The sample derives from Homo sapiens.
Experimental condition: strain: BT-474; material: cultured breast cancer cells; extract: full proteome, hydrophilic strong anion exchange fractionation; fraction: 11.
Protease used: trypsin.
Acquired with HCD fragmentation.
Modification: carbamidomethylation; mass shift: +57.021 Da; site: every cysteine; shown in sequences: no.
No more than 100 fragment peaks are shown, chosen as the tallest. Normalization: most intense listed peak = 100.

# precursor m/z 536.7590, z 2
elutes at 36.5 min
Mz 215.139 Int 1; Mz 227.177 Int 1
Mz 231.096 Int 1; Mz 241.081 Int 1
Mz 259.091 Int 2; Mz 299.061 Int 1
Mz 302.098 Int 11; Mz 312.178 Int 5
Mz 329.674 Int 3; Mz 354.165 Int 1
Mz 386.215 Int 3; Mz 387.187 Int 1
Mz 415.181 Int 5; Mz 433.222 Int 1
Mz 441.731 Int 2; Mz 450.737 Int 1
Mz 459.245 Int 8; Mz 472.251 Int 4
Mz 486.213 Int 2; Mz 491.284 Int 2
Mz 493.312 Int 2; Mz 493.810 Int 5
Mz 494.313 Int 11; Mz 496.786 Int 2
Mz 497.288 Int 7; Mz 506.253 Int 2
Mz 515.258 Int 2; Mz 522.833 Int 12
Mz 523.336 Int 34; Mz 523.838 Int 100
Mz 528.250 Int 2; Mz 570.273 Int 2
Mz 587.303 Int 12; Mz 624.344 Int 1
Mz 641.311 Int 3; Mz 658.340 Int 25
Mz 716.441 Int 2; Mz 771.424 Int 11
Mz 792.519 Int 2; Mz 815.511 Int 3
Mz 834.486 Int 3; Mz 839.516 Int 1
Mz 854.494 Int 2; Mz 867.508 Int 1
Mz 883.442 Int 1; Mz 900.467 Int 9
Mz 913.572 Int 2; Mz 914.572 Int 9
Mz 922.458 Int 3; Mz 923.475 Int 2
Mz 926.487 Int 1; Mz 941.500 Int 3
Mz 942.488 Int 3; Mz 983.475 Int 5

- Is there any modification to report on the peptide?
  Yes, the peptide has carbamylation on the N-terminus.

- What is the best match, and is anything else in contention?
  [Carbamyl]-EELAQFHR
Match probability: 0.99

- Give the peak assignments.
  312.178  y2
459.245  y3
587.303  y4
658.340  y5
329.674  y5^2
771.424  y6
386.215  y6^2
900.467  y7
450.737  y7^2
302.098  b2
415.181  b3
486.213  b4
570.273  y4-NH3
641.311  y5-NH3
883.442  y7-NH3
441.731  y7-H2O^2
387.187  a3
528.250  precursor-NH3^2

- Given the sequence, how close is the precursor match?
  The computed m/z is 536.7622; the error is therefore -5.9 ppm.